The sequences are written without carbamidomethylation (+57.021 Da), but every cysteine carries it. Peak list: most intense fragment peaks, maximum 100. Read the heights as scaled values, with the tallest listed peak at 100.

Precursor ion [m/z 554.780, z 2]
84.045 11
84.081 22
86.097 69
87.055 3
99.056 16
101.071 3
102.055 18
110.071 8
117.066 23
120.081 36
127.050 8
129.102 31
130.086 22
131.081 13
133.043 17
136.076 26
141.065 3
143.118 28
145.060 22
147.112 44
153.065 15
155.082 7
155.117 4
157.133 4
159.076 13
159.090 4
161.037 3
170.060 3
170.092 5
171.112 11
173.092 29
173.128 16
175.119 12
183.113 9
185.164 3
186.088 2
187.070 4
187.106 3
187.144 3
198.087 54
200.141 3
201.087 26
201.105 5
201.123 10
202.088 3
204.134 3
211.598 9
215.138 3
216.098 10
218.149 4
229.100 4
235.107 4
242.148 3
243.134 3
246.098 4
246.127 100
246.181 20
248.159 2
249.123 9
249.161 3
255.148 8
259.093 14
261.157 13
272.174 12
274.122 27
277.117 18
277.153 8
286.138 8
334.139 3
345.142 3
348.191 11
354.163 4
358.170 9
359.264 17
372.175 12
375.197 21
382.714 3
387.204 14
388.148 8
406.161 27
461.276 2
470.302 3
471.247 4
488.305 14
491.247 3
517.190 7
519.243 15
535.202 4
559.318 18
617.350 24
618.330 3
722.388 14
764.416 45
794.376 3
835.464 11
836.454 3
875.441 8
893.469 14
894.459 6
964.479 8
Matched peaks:
84.045 → imm. E-18
84.081 → imm. K-17
86.097 → imm. L/I
102.055 → imm. E
117.066 → a2
120.081 → imm. F
127.050 → b2-18
129.102 → y1-18
130.086 → y1-17
145.060 → b2
147.112 → y1
198.087 → b3-18
216.098 → b3
246.181 → y2
345.142 → b4
354.163 → internal EEL-18
359.264 → y3
372.175 → internal EEL
382.714 → y6^2
388.148 → internal EFE-18
406.161 → internal EFE
470.302 → y4-18
471.247 → internal EELV
488.305 → y4
519.243 → internal FEEL
535.202 → internal EFEE
617.350 → y5
764.416 → y6
875.441 → y7-18
893.469 → y7
Potential peptides:
1) GSAEFEELVK 0.99
PTMs: none
Elemental formula: C49H77N11O18
Cleavages seen: 8 of 9
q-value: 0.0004
Precursor neutral mass: 1107.545 Da
Stretches of unproven order: G1-S2

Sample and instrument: The proteins had been digested by trypsin. Recorded on Q Exactive HF.